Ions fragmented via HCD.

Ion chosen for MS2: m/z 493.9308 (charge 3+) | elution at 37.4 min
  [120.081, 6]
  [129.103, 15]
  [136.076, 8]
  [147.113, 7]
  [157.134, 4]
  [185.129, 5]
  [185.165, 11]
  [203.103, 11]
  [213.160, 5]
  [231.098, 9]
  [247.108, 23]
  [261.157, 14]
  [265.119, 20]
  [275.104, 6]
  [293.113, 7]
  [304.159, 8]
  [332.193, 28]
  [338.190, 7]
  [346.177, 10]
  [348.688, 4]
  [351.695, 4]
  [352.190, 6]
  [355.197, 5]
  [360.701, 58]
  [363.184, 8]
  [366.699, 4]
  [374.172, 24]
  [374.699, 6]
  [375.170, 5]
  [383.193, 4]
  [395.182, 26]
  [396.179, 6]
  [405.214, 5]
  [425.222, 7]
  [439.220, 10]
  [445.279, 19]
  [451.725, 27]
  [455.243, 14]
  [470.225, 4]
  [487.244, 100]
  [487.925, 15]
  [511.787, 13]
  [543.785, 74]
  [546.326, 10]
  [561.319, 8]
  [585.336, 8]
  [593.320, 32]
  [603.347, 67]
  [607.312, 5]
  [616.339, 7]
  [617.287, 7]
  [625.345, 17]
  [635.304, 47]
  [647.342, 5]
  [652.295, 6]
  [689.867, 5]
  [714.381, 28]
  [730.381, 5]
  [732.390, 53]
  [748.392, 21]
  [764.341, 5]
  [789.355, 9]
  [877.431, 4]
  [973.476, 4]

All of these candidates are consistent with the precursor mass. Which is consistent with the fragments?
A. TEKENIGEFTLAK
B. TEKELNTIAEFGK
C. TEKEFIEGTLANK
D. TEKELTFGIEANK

Which one? C, TEKEFIEGTLANK.

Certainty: 0.99
Peak identities:
y6+: 603.347
y7+: 732.390
b5+: 635.304
y3+: 332.193
y7-H2O+: 714.381
b6+: 748.392
y4+: 445.279
y11++: 625.345
y1-H2O+: 129.103
prec-H2O+++: 487.925
y2+: 261.157
a2+: 203.103
y5+: 546.326
b7++: 439.220
b2+: 231.098
y6-H2O+: 585.336
y1+: 147.113
y11-H2O++: 616.339
imm. F: 120.081
b6++: 374.699
b6-H2O+: 730.381
internal KEF: 405.214
y12++: 689.867
internal LA: 185.129
a5+: 607.312
y7++: 366.699
b4-H2O+: 470.225
internal LA-CO: 157.134
b7+: 877.431